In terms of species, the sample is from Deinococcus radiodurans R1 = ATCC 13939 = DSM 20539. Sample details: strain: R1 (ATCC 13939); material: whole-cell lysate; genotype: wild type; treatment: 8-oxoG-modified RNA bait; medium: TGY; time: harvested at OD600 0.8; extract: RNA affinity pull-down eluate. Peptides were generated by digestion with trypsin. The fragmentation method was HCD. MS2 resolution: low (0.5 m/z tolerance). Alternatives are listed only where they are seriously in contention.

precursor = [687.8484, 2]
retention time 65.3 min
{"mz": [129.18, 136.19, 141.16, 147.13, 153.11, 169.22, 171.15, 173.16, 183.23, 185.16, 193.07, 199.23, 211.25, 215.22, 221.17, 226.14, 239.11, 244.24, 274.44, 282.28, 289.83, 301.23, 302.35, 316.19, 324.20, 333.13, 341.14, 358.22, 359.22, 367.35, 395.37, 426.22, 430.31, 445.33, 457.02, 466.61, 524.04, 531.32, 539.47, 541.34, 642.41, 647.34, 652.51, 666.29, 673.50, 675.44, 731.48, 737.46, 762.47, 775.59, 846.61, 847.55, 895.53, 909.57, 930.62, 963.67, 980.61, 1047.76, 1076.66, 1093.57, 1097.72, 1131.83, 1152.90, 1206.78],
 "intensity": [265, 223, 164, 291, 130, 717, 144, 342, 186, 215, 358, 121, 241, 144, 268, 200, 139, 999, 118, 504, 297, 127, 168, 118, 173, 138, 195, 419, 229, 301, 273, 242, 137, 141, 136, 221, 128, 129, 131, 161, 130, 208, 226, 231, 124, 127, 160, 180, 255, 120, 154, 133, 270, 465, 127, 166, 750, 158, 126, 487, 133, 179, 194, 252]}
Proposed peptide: APLLAFDSSNDPK
Conf.: near certain
Runners-up: none in contention
Mods: none; Chemical formula: C61H95N15O21; Mass error: -0.3 ppm; Bond coverage: 9 of 12; From protein: Extracellular nuclease, putative (DR_B0067, Q9RZQ3); Taxon: Deinococcus radiodurans; Measured neutral mass: 1373.682 Da; Order not fixed by the main ion series: S8-D11
Assignments: y1 (147.13); y2 (244.24); y6 (647.34); y7 (762.47); y8 (909.57); y9 (980.61); y10 (1093.57); y11 (1206.78); y12^2 (652.51); b2 (169.22); b3 (282.28); b4 (395.37); b5 (466.61); b11 (1131.83); y1-H2O (129.18); y10-NH3 (1076.66); a2 (141.16); a4 (367.35)